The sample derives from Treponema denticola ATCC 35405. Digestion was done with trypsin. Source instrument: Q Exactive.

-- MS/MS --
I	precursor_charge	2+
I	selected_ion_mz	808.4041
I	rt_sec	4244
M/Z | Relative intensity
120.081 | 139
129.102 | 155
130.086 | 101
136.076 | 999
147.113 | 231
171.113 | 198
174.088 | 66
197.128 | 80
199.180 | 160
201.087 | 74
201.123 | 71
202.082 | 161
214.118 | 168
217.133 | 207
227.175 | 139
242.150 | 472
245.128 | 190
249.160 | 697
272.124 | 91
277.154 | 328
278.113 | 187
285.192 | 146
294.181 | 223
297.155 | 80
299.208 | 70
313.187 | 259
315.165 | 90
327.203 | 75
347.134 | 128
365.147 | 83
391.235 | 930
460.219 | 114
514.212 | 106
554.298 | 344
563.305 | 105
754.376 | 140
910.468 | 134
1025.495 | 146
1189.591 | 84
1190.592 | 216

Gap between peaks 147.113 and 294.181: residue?
Peak-to-peak difference 147.068; matches phenylalanine (F), residue mass 147.068.

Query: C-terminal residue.
K, that is, lysine.

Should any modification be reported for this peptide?
No, nothing to report.

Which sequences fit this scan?
1. IYNSIDGVAEYPFK | 0.99

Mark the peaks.
120.081 immonium F, 129.102 y1-H2O, 130.086 y1-NH3, 136.076 immonium Y, 147.113 y1, 171.113 internal VA, 174.088 internal NS-CO, 201.087 internal AE, 201.123 internal SI, 202.082 internal NS, 217.133 internal PF-CO, 245.128 internal PF, 249.160 a2, 272.124 internal DGV, 277.154 b2, 278.113 internal YN, 294.181 y2, 297.155 internal NSI-H2O, 315.165 internal NSI, 347.134 internal YNS-H2O, 365.147 internal YNS, 391.235 y3, 460.219 b4-H2O, 554.298 y4, 754.376 y6, 910.468 y8, 1025.495 y9